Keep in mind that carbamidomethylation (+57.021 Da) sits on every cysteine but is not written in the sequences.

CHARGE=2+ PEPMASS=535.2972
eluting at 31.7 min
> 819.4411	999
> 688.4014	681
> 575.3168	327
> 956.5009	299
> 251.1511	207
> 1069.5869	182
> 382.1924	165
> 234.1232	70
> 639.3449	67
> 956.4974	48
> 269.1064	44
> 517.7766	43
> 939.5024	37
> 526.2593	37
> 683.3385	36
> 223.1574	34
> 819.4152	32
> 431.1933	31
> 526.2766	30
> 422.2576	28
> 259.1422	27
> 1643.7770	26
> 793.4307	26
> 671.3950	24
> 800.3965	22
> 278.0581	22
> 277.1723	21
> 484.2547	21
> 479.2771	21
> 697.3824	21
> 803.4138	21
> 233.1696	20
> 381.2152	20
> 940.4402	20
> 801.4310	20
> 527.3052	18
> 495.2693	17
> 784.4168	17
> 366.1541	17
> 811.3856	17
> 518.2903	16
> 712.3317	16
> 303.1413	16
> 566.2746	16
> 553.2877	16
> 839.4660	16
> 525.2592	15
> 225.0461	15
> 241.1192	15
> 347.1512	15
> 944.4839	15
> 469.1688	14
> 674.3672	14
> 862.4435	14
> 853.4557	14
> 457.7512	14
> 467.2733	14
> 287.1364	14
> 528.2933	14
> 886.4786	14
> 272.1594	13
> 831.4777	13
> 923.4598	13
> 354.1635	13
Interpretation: LHMLGEITR, 99%
Mods: none | Calculated monoisotopic mass: 1068.5750 Da | Precursor mass error: +4.5 ppm | Backbone bonds with an ion: 5 of 8 | Measured neutral mass: 1068.580 Da
What each peak is: 819.4411 -> y7; 688.4014 -> y6; 575.3168 -> y5; 251.1511 -> b2; 1069.5869 -> precursor; 382.1924 -> b3; 956.4974 -> y8; 269.1064 -> internal HM; 223.1574 -> a2; 259.1422 -> y2-NH3; 801.4310 -> y7-H2O; 518.2903 -> y4

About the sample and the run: Material from Adineta vaga was analysed. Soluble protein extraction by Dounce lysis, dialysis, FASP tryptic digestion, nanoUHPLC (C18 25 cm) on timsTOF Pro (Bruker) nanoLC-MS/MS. Sample details: material: whole animal soluble protein extract. The protease used was trypsin. What were the spectra measured on? timsTOF Pro.